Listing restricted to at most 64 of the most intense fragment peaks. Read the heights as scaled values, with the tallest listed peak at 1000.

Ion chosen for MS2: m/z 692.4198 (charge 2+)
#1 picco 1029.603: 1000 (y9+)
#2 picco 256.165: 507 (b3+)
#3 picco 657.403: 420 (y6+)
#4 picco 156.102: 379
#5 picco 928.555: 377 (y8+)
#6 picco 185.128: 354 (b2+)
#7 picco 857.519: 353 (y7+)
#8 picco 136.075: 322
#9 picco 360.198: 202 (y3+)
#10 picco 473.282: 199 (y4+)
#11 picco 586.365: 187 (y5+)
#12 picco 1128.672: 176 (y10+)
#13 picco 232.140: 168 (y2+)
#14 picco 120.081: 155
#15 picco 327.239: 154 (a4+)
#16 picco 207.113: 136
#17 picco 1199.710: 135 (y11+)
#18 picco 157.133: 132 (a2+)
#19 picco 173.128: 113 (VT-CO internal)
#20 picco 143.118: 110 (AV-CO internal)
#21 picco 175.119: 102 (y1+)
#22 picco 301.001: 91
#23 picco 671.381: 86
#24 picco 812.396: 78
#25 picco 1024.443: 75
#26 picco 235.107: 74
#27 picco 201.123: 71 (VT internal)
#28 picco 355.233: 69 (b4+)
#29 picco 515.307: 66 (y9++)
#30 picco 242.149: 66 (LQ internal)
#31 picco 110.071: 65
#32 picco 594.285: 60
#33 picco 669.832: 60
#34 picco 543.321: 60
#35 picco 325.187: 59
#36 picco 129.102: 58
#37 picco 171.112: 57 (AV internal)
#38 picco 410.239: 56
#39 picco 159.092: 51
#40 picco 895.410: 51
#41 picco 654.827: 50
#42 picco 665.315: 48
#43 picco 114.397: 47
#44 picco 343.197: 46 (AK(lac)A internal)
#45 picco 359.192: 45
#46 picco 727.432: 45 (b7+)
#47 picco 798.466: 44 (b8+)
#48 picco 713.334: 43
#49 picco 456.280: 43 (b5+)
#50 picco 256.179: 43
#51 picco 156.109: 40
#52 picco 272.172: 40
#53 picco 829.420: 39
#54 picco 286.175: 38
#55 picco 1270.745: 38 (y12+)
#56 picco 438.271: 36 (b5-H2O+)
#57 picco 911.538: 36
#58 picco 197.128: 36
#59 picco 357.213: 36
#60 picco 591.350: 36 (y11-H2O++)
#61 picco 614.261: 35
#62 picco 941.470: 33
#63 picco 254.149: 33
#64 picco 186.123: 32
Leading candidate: LAAVTAK(lac)ALLQGR (probable, 90%)
Mods: lactylation on K7
Monoisotopic mass: 1382.8245 Da
Share of listed intensity explained: 67%
Bond coverage: 12 of 12
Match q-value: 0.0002
Measured neutral mass: 1382.825 Da
Order not shown by the fragments: none

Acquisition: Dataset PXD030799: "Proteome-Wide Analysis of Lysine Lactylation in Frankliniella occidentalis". Sample source (organism): Frankliniella sp. BIOUG14947-G11. Whole thrips ground in liquid nitrogen, urea lysis, TCA precipitation, trypsin digestion, anti-L-lactyllysine antibody immunoaffinity enrichment; nanoLC reversed-phase C18, 60 min gradient, Orbitrap data-dependent MS/MS (HCD). Conditions of this sample: material: whole insect; extract: anti-lactyllysine immunoaffinity enrichment. Protein digestion was performed with trypsin. MS/MS on Q Exactive HF, fragmentation by HCD.